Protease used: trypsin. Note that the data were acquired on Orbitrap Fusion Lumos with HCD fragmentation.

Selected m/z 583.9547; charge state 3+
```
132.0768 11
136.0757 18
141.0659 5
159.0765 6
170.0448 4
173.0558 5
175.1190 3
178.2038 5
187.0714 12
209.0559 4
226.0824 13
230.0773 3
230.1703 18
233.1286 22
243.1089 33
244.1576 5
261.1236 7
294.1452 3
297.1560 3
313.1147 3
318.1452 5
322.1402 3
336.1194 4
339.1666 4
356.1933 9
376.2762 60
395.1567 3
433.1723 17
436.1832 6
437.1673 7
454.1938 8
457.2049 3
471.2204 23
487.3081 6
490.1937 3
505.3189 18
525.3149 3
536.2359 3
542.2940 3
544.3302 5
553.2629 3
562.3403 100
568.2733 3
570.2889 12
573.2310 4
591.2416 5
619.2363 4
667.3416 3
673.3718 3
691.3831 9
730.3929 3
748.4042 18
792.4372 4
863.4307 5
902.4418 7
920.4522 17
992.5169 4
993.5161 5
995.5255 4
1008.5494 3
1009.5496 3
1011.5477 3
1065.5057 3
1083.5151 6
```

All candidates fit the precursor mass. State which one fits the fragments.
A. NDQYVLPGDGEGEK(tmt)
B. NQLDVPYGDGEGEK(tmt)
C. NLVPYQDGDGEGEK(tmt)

Candidate B, NQLDVPYGDGEGEK(tmt).

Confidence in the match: firm, 99%
Assignments: 136.08 = immonium Y | 159.08 = int GE-CO | 173.06 = int GD | 187.07 = int GE | 226.08 = b2-NH3 | 230.08 = int GDG | 230.17 = intact tag | 233.13 = int PY-CO | 243.11 = b2 | 244.16 = y2-H2O++ | 261.12 = int PY | 318.15 = int PYG | 336.12 = int YGD | 339.17 = b3-NH3 | 356.19 = b3 | 376.28 = y1 | 433.17 = int PYGD | 454.19 = b4-NH3 | 471.22 = b4 | 487.31 = y2-H2O | 490.19 = int PYGDG | 505.32 = y2 | 542.29 = a5 | 544.33 = y3-H2O | 553.26 = b5-NH3 | 562.34 = y3 | 570.29 = b5 | 619.24 = int PYGDGE | 667.34 = b6 | 673.37 = y4-H2O | 691.38 = y4 | 730.39 = y5-H2O | 748.40 = y5 | 863.43 = y6 | 902.44 = y7-H2O | 920.45 = y7 | 1065.51 = y8-H2O | 1083.52 = y8